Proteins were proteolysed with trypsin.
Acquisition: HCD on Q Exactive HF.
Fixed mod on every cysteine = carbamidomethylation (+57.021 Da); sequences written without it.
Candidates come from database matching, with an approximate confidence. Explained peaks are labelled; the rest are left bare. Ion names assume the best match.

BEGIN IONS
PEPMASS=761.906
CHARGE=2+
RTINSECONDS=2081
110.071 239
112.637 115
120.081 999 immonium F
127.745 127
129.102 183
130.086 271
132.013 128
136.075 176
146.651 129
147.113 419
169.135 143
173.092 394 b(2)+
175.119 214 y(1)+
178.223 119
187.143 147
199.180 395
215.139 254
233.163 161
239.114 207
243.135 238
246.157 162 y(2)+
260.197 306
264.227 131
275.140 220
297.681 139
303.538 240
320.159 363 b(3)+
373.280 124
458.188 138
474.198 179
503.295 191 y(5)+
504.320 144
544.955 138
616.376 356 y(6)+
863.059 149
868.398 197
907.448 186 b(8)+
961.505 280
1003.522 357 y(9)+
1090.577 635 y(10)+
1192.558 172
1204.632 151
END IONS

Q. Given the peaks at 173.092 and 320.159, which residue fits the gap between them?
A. The observed gap, 147.067, agrees with the residue mass of phenylalanine (F), 147.068.

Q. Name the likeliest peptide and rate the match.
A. TAFLSCNILSGIAR [near certain]

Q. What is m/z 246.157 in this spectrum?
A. The signal at m/z 246.157 is annotated y(2)+: the last 2 residues (AR), charge 1+.

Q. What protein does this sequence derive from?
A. Importin N-terminal domain-containing protein (H312_03491, A0A059EWL8), residues 111 to 124.

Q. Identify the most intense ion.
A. The signal at m/z 120.081 corresponds to immonium F, namely the immonium ion of phenylalanine.

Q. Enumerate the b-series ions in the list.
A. b2, b3 and b8.